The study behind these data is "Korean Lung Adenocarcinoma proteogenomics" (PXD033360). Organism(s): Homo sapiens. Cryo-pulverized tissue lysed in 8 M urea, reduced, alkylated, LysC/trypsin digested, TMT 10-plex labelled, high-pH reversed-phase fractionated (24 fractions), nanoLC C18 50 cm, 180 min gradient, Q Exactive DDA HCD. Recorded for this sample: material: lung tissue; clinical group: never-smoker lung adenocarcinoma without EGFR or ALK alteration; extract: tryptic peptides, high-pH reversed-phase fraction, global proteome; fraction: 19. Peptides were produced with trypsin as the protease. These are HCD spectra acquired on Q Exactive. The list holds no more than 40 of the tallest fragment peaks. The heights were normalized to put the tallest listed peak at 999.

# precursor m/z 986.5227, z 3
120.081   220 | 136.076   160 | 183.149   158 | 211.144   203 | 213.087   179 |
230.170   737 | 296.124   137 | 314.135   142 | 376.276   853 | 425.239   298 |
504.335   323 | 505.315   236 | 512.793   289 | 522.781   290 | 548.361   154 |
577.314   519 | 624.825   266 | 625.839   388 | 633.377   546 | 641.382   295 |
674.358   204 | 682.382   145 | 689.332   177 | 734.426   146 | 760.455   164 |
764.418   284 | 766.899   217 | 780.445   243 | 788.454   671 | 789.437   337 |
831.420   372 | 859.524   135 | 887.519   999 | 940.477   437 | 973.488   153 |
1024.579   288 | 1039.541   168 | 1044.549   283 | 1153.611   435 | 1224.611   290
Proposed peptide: (tmt)-PVNTFVHEPLVDVQNVC(cam)FQEK(tmt)
Confidence: 0.99
Next best: nothing close
Mods: a TMT 6/10/11-plex tag on the N-terminus, carbamidomethylation on C17 and a TMT 6/10/11-plex tag on K21 | Molecular formula: C128[13C]8H211N31[15N]2O38S | Monoisotopic mass: 2956.5523 Da | Mass error: -2.0 ppm | Matched intensity: 70% | Cleavages seen: 14 of 20 | Stretches of unproven order: P1-T4, V11-D12, V13-N15
Fragment matches:
  120.08 imm. F
  183.15 PL-CO internal
  211.14 PL internal
  230.17 whole tag
  376.28 y1
  425.24 PLVD internal
  505.32 y2
  512.79 b7++
  577.31 b8++
  625.84 b9++
  633.38 y3
  641.38 b4
  682.38 b10++
  760.46 a5
  780.45 y4
  788.45 b5
  789.44 b12++
  859.52 a6
  887.52 b6
  940.48 y5
  1024.58 b7
  1039.54 y6
  1153.61 b8